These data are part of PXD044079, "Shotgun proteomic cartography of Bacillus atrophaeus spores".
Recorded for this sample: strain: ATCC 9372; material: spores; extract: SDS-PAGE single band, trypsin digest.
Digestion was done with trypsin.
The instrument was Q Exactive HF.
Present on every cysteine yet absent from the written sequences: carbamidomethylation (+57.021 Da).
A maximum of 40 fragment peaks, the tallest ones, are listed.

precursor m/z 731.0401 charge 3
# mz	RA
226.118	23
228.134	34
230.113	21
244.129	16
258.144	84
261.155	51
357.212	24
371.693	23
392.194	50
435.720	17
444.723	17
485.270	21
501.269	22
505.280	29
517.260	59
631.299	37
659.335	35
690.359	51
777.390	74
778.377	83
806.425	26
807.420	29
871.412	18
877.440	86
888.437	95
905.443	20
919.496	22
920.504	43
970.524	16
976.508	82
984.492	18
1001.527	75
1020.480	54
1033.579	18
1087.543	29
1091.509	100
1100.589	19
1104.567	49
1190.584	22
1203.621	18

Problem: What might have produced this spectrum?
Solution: DKTSNITQLVADQSGQIMNK (99%)

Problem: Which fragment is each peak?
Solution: 261.16 y2 +NK; 392.19 y3 +M; 505.28 y4 +I; 690.36 y6 +GQ; 777.39 y7 +S; 905.44 y8 +Q; 1020.48 y9 +D; 1091.51 y10 +A; 1190.58 y11 +V; 244.13 b2 +DK; 659.34 b6; 888.44 b8 +TQ; 444.72 b8++; 1001.53 b9 +L; 501.27 b9++; 1100.59 b10 +V; 226.12 b2-H2O; 371.69 b7-H2O++; 871.41 b8-NH3; 435.72 b8-H2O++; 984.49 b9-NH3; 228.13 NI internal; 230.11 TQ internal
Likely also present: SGIVQVVFNPDASK, 2+, precursor 730.89. Ions: 258.14 b3; 357.21 b4; 485.27 b5; 517.26 y5; 631.30 y6; 877.44 y8; 976.51 y9; 1104.57 y10